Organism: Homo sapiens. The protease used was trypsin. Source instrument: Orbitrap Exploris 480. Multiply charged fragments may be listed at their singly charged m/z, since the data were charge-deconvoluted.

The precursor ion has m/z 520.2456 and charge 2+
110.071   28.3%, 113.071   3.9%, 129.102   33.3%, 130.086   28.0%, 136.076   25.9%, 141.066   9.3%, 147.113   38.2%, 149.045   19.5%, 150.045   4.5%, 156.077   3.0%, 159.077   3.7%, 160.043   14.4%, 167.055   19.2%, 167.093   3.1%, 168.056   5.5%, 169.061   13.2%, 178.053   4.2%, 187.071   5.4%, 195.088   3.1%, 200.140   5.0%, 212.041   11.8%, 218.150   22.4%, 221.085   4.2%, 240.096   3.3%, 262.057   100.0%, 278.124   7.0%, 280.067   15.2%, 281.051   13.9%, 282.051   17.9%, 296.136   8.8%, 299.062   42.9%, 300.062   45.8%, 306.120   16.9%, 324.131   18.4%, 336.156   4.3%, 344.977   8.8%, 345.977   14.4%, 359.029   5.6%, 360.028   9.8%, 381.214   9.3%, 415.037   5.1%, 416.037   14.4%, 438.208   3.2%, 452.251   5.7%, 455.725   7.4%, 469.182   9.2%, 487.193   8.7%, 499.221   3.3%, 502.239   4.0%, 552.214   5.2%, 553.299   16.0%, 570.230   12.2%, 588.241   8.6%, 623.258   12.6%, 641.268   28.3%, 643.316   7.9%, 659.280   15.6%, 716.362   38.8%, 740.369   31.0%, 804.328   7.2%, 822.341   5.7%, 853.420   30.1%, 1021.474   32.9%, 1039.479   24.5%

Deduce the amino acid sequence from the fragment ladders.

The precursor appears at m/z 520.2456 with charge 2+; its neutral mass is 1038.477 Da.

Series: y; read from: C-terminus; start: water plus a proton (19.018):
y1 147.113: +128.095 = K
y2 218.150: +71.037 = A
y3 381.214: +163.064 = Y
y4 452.251: +71.037 = A
y5 553.299: +101.048 = T
y6 716.362: +163.063 = Y
y7 853.420: +137.058 = H
Delta (MH+ - last y): 186.06 = a gap that fits W, or A + D, or E + G (order open)

We read the b series from the N-terminus, starting from a proton (1.007):
b 187.071: +186.064 = a gap that fits W, or A + D, or E + G (order open)
b 324.131: +137.060 = H
b 487.193: +163.062 = Y
b 588.241: +101.048 = T
b 659.280: +71.039 = A
b 822.341: +163.061 = Y
MH+ - H2O - last b ion: 199.13 = a gap that fits A + K (order open)

These steps get as far as <186.064>HYTAYAK, leaving the gaps open.

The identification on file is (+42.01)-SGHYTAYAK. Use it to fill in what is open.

186.064: (+42.01)-SG, 186.064 by calculation
Its calculated mass is 1038.477 Da, and the precursor gives 1038.477.

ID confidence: 0.90
Ion assignments: y6+ 716.362, y1+ 147.113, y1-H2O+ 129.102, y7+ 853.420, immonium H 110.071, b6-H2O+ 641.268, y1-NH3+ 130.086, immonium Y 136.076, prec+ 1039.479, y2+ 218.150, b3+ 324.131, b3-H2O+ 306.120, y5+ 553.299, b6+ 659.280, b2-H2O+ 169.061, b5-H2O+ 570.230, y3+ 381.214, b4-H2O+ 469.182, a3+ 296.136, b4+ 487.193, b5+ 588.241, y8++ 455.725, b7-H2O+ 804.328, b7+ 822.341, y4+ 452.251, b2+ 187.071, y2-H2O+ 200.140, YTA internal 336.156, a2+ 159.077, YTAY internal 499.221, GH internal 195.088, GH-CO internal 167.093